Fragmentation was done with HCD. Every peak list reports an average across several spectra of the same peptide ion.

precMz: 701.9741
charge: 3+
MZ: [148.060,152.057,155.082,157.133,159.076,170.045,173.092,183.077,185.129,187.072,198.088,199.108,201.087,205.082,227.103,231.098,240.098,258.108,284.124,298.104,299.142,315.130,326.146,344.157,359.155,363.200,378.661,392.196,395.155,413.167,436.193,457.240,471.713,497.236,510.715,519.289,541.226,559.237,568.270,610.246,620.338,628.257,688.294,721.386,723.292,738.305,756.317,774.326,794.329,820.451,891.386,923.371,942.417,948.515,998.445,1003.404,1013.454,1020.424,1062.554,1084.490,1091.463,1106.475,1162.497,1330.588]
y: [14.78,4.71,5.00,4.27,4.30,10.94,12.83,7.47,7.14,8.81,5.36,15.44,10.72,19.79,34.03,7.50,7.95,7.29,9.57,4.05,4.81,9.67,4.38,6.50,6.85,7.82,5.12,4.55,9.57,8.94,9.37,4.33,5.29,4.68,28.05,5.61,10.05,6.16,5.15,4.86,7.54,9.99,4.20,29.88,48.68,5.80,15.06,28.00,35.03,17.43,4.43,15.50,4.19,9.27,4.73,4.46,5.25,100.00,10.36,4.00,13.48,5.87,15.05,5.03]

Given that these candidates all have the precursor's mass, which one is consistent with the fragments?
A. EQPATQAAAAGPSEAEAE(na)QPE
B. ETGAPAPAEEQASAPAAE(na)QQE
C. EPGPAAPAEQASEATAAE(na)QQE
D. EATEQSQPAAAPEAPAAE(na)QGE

Answer: D

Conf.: 99%
Ion assignments: y1 at 148.06, y2 at 205.08, y7 at 723.29, y8 at 794.33, y9 at 923.37, y10 at 1020.42, y11 at 1091.46, y12 at 1162.50, y14 at 1330.59, b2 at 201.09, b5 at 559.24, b7 at 774.33, b9 at 942.42, b10 at 1013.45, b11 at 1084.49, y2-H2O at 187.07, y3-H2O at 315.13, y10-NH3 at 1003.40, b2-H2O at 183.08, b3-H2O at 284.12, b4-H2O at 413.17, b5-H2O at 541.23, b6-H2O at 628.26, b7-H2O at 756.32, a2 at 173.09, PE-CO internal at 199.11, PE internal at 227.10, TE internal at 231.10, EQ-H2O internal at 240.10, EQ internal at 258.11, QSQ-H2O internal at 326.15, QSQ internal at 344.16, TEQ internal at 359.16